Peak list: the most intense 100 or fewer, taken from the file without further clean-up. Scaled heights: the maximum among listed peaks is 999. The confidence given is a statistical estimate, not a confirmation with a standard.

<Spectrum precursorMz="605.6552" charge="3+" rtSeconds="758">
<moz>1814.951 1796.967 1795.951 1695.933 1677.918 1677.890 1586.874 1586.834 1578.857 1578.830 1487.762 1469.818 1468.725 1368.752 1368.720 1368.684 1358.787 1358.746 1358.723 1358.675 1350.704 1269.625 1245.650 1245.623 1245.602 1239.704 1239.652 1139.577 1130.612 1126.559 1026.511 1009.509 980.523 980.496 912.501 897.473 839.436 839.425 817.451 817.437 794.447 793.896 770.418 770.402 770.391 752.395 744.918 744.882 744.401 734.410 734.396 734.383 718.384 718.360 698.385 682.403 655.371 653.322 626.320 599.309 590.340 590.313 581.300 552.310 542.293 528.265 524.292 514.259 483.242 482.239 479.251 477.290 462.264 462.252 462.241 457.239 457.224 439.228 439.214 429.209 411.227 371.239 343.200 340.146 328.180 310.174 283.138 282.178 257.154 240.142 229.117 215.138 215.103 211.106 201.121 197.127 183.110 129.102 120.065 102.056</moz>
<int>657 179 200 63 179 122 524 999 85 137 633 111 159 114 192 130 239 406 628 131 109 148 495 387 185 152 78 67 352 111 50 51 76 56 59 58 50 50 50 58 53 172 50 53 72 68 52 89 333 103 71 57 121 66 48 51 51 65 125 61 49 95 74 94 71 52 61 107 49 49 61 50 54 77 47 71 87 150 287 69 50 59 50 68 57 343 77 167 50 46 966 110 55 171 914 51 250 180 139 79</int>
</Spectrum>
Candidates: {"EVVEIDGKQVQQKDVT": "99%"}
Modifications: none | Theoretical neutral mass: 1813.9422 Da | Cleavages seen: 10 of 15 | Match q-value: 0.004 | Protein: Glycoprotein integral membrane protein 1 (GINM1, Q9NU53) | Taxon: Homo sapiens
Identified fragments: 120.07 y1 | 462.25 y4 | 590.31 y5 | 718.38 y6 | 817.44 y7 | 1130.61 y10 | 1245.65 y11 | 1358.72 y12 | 1487.76 y13 | 744.40 y13++ | 1586.83 y14 | 229.12 b2 | 328.18 b3 | 457.22 b4 | 211.11 b2-H2O | 310.17 b3-H2O | 439.21 b4-H2O | 552.31 b5-H2O | 980.50 b9-H2O | 1578.83 b14-H2O | 1677.89 b15-H2O | 839.44 b15-H2O++ | 102.06 a1 | 201.12 a2 | 1814.95 prec | 215.10 int(DV) | 343.20 int(KDV) | 429.21 int(DGKQ)

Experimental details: Species: Homo sapiens. Sample details: run type: fraction series; strain: IHW09023; material: HLA-homozygous B lymphoblastoid cells; medium: RPMI with 15% fetal bovine serum and sodium pyruvate; extract: HLA-DQ-bound peptides (SPVL3 antibody affinity eluate); fraction: RP-HPLC fraction 17. The workflow contained no protease digestion step. Source instrument: TripleTOF 5600.